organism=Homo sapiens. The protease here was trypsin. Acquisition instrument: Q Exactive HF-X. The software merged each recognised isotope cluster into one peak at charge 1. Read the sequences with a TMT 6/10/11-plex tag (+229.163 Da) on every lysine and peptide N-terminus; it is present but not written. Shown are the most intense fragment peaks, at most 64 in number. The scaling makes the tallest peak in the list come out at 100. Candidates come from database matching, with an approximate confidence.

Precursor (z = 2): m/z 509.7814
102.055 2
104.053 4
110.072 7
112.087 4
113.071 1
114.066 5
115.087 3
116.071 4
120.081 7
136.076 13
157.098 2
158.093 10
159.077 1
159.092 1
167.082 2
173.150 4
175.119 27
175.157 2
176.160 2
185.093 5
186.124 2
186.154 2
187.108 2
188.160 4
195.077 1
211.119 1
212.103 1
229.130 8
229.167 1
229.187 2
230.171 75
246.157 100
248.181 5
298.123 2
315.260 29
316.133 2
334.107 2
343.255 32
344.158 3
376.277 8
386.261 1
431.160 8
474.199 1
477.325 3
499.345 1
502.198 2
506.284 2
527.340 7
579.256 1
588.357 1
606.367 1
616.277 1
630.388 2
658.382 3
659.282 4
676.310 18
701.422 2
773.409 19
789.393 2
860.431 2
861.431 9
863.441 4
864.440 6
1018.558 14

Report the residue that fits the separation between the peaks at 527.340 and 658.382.
The spacing of 131.042 matches methionine (M), whose residue mass is 131.040.

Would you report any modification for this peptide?
The answer is no.

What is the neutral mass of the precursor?
The value is 1017.548 Da, the product of (m/z − 1.00728) and 2.

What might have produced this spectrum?
#1 LPSMDAR [98%]

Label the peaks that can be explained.
- immonium M, 104.053
- immonium R-NH3, 112.087
- int(PS-CO), 157.098
- y1-NH3, 158.093
- int(PS-H2O), 167.082
- y1, 175.119
- int(PS), 185.093
- y2-NH3, 229.130
- intact tag, 230.171
- y2, 246.157
- int(PSM-H2O), 298.123
- a1, 315.260
- int(PSM), 316.133
- int(SMD), 334.107
- b1, 343.255
- y3-NH3, 344.158
- int(PSMD), 431.160
- a3, 499.345
- int(PSMDA), 502.198
- b3, 527.340
- y5, 579.256
- a4, 630.388
- b4, 658.382
- y6-NH3, 659.282
- y6, 676.310
- b5, 773.409
- p, 1018.558

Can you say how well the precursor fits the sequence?
Using the theoretical m/z of 509.7813, one obtains an error of +0.2 ppm.

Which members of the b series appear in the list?
b1, b3, b4 and b5.

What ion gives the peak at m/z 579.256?
At m/z 579.256 the ion is y5, which denotes the last 5 residues (SMDAR), charge 1+.